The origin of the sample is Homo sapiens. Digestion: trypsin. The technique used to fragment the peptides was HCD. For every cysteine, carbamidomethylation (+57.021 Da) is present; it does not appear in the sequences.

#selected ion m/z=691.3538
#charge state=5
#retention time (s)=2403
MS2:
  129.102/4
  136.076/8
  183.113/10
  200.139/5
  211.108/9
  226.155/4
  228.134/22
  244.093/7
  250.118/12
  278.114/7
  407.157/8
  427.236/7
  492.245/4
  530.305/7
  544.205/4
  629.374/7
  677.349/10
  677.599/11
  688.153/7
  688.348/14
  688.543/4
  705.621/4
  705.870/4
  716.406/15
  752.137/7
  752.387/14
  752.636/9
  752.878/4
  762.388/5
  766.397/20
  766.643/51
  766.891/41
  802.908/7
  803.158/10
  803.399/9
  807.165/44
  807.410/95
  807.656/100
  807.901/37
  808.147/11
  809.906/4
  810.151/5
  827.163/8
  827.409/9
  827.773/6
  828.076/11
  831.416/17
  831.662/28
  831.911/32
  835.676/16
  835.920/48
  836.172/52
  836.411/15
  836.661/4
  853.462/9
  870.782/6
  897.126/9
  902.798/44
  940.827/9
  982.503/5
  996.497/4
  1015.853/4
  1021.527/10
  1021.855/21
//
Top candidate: INYGGEIPKSMYVRDQVKTQYEHSVQINR
Match confidence: 0.90
Modified residues: none
Theoretical neutral mass: 3451.7307 Da
Mass error: +0.6 ppm
Matched intensity: 16%
From protein: SEC14-like protein 3 (SEC14L3, Q9UDX4)
Protein positions: 258-286
Species: Homo sapiens
Stretches of unproven order: I1-N2, G4-I7, P8-Y21, Q26-R29
What each peak is: 902.798 = y22^3 | 228.134 = b2 | 1021.855 = y26^3 13C | 716.406 = y6 | 1021.527 = y26^3 | 853.462 = y7 | 211.108 = b2-NH3 | 136.076 = Y immonium | 530.305 = y4 | 629.374 = y5 | 427.236 = y7^2 | 982.503 = y8 | 200.139 = a2